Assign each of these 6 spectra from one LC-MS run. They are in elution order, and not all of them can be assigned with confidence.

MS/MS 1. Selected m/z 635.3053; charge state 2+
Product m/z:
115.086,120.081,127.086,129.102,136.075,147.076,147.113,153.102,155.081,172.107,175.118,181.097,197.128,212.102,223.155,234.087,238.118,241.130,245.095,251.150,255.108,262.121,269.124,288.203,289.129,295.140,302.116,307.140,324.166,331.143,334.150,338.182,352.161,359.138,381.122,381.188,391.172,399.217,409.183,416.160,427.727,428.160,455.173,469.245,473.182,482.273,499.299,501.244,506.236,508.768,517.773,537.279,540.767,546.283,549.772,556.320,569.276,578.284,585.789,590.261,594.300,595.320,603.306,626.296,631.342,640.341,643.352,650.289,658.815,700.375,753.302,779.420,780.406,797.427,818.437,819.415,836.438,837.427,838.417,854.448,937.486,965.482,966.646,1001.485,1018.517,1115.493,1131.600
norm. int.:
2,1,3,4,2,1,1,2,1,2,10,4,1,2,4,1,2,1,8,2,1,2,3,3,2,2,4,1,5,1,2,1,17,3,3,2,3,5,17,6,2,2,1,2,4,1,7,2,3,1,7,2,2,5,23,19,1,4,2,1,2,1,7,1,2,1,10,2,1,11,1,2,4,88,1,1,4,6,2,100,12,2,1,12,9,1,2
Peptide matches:
1) GGGPM[+15.9949]GPGSGPNLR [99%]
Modifications: oxidation on M5
Calculated mass: 1268.5932 Da
Mass error: +2.3 ppm
Organism: Homo sapiens
Residues the ladder does not order: P11-N12
Annotated peaks: y1 +R 175.118, y2 +L 288.203, y4 +PN 499.299, y5 +G 556.320, y6 +S 643.352, y7 +G 700.375, y8 +P 797.427, y8^2 399.217, y9 +G 854.448, y9^2 427.727, y10 +M[+15.9949] 1001.485, y10^2 501.244, y11^2 +P 549.772, y12^2 +G 578.284, b4 269.124, b5 +M[+15.9949] 416.160, b6 +G 473.182, y4-17 482.273, y8-18 779.420, y8-17 780.406, y9-18 836.438, y9-17 837.427, y10-64 937.486, y10-64^2 469.245, y11-64^2 517.773, y11-18^2 540.767, y12-64^2 546.283, y12-18^2 569.276, b5-64 352.161, b6-64 409.183, b6-18 455.173, b7-64 506.236, b9-64 650.289, b10-18 753.302, a4 241.130, prec-64^2 603.306, prec-18^2 626.296, int. GP-28 127.086, int. GP 155.081, int. PN 212.102, int. PM[+15.9949] 245.095, int. GPM[+15.9949] 302.116, int. GGPM[+15.9949] 359.138

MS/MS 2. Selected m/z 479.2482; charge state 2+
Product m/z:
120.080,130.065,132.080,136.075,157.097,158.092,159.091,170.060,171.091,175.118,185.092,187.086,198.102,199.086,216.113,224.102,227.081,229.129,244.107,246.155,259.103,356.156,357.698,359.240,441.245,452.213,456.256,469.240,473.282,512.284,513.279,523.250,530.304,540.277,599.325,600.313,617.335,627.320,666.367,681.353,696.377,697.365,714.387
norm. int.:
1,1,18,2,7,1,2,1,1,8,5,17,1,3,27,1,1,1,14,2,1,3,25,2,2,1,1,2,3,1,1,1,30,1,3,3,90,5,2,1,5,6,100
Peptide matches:
1) GWPSGNLAR [99%]
Modifications: none
Calculated mass: 956.4828 Da
Mass error: -1.0 ppm
Organism: Homo sapiens
Residues the ladder does not order: G1-W2
Annotated peaks: y1 +R 175.118, y2 +A 246.155, y3 +L 359.240, y4 +N 473.282, y5 +G 530.304, y6 +S 617.335, y7 +P 714.387, y7^2 357.698, b2 +GW 244.107, y1-17 158.092, y2-17 229.129, y4-17 456.256, y5-17 513.279, y6-18 599.325, y6-17 600.313, y7-18 696.377, y7-17 697.365, a2 216.113, int. PS-28 157.097, int. PS 185.092, int. SGN 259.103, int. PSGN 356.156, int. PSGNL 469.240, int. PSGNLA 540.277, W immonium 159.091

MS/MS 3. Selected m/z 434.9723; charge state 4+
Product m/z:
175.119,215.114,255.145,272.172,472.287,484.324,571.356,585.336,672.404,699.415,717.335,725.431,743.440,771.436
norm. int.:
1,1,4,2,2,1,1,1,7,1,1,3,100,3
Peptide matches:
1) GPHPPGGLLGHGPQEMR [60%]
2) anything else [40%]
Annotated peaks: y1 +R 175.119, y6 717.335

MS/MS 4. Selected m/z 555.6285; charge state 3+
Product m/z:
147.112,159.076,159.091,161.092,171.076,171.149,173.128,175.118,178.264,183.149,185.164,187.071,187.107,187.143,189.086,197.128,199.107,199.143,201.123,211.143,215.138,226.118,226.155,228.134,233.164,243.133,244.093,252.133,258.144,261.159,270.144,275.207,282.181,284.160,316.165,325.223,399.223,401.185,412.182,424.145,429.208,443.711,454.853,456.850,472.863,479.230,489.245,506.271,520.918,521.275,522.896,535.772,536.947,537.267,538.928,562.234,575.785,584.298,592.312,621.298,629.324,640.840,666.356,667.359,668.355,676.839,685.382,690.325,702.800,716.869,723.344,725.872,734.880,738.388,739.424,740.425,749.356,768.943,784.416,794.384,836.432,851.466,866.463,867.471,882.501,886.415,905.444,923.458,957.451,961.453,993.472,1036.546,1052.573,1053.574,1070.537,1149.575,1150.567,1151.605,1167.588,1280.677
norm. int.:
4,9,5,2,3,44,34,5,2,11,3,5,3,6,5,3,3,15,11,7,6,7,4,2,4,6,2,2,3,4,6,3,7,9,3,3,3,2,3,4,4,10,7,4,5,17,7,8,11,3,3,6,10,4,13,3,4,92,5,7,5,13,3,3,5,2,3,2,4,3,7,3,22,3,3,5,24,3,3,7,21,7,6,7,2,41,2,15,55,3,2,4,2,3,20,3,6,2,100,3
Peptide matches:
1) TVLSNNLSPFAMDKK [90%]
Modifications: none
Calculated mass: 1663.8603 Da
Mass error: +2.0 ppm
Organism: Homo sapiens
Residues the ladder does not order: T1-V2, L3-N6, P9-F10, M12-D13
Annotated peaks: y1 +K 147.112, y2 +K 275.207, y4 +MD 521.275, y5 +A 592.312, y7 +PF 836.432, y8 +S 923.458, y9 +L 1036.546, b2 +TV 201.123, b6 629.324, y3-17^2 187.107, y4-18^2 252.133, a2 173.128

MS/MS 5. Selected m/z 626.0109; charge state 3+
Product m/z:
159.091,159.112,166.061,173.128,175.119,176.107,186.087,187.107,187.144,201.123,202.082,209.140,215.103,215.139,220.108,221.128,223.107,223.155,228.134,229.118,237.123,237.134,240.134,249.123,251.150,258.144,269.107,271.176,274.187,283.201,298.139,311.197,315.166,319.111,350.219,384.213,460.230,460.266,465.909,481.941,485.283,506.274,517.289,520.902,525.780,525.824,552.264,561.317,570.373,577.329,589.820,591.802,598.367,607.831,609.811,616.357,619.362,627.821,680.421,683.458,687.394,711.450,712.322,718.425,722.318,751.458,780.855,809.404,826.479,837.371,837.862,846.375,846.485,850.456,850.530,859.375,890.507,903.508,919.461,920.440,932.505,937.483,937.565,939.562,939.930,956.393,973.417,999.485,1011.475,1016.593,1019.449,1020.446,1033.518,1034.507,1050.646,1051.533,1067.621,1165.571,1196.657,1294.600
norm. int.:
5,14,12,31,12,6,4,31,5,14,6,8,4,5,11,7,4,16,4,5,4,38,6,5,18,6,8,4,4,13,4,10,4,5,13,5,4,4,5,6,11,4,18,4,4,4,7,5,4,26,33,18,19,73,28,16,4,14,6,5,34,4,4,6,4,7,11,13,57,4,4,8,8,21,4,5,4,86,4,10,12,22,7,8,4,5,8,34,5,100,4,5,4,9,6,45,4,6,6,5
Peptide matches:
1) RIQSLLDIQEKEFEK [99%]
Modifications: none
Calculated mass: 1875.0102 Da
Mass error: +0.4 ppm
Organism: Homo sapiens
Residues the ladder does not order: R1-S4, E12-K15
Annotated peaks: y4 552.264, y6 +EK 809.404, y8^2 +IQ 525.780, y9 +D 1165.571, b4 485.283, b5 +L 598.367, b6 +L 711.450, b7 +D 826.479, b8 +I 939.562, b9 +Q 1067.621, b10 +E 1196.657, y2-18 258.144, y7-17 920.440, y7-18^2 460.230, y8-17 1033.518, a5 570.373, a6 683.458

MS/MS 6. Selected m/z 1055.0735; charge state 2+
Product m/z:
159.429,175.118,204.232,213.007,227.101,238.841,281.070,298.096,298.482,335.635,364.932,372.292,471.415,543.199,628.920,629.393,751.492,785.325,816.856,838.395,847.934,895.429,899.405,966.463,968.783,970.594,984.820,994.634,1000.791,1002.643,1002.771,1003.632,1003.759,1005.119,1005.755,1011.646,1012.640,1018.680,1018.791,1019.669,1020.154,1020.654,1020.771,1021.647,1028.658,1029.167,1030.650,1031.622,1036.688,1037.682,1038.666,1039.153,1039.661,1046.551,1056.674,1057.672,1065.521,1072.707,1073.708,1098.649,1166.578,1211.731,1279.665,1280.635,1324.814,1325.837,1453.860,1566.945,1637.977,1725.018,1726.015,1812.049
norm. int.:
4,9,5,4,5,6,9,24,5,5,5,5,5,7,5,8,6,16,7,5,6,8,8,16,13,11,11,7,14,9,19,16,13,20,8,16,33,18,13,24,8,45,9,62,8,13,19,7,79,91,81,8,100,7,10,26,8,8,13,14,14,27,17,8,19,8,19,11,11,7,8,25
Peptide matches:
1) C[+57.0215]HSSALELLQEVIIVLER [99%]
Modifications: carbamidomethylation on C1
Calculated mass: 2108.1300 Da
Mass error: +1.2 ppm
Organism: Homo sapiens
Residues the ladder does not order: C1-H2, E11-I13, I14-E17
Annotated peaks: y1 +R 175.118, y5 629.393, y8 +EVI 970.594, y9 +Q 1098.649, y10 +L 1211.731, y11 +L 1324.814, y12 +E 1453.860, y13 +L 1566.945, y14 +A 1637.977, y15 +S 1725.018, y16 +S 1812.049, b2 +C[+57.0215]H 298.096, b5 +SSA 543.199, b7 +LE 785.325, prec-17^2 1046.551, y15+i 1726.015

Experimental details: Species sampled: Homo sapiens. Digestion: trypsin. Acquired on Orbitrap Fusion Lumos with HCD.